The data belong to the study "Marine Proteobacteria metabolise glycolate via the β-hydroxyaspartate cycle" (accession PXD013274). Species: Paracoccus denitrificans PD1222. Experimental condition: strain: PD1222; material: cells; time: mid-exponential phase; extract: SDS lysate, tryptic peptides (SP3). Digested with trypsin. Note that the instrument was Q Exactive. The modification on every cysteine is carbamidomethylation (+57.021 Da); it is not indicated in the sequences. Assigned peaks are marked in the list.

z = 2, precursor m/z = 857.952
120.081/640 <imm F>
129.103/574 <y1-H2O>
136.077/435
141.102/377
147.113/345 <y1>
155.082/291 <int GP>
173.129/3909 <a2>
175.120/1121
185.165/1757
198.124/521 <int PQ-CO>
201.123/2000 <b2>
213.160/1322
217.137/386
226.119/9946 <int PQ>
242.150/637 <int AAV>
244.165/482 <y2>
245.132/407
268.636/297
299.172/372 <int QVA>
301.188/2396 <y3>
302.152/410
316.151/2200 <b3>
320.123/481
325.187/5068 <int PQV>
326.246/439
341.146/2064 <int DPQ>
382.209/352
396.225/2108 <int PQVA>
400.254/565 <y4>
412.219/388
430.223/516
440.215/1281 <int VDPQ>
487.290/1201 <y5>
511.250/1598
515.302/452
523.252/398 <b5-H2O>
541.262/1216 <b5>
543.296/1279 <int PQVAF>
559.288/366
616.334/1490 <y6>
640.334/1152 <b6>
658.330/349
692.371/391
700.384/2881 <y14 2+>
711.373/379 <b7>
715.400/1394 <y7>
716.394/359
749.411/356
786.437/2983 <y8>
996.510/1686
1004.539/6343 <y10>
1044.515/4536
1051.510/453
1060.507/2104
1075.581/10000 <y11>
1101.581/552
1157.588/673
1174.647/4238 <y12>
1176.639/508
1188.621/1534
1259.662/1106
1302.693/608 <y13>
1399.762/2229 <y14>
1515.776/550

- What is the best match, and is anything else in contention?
  1. TVDPQVAFAAVESVGPK [99%]

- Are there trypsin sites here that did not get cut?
  No missed sites.

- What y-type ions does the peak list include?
  y1, y2, y3, y4, y5, y6, y7, y8, y10, y11, y12, y13 and y14.

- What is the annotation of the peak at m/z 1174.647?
  m/z 1174.647 is due to y12, that is, the last 12 residues (VAFAAVESVGPK), charge 1+.

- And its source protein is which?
  Protein-export membrane protein SecF (secF, A1B1X2), residues 124 to 140.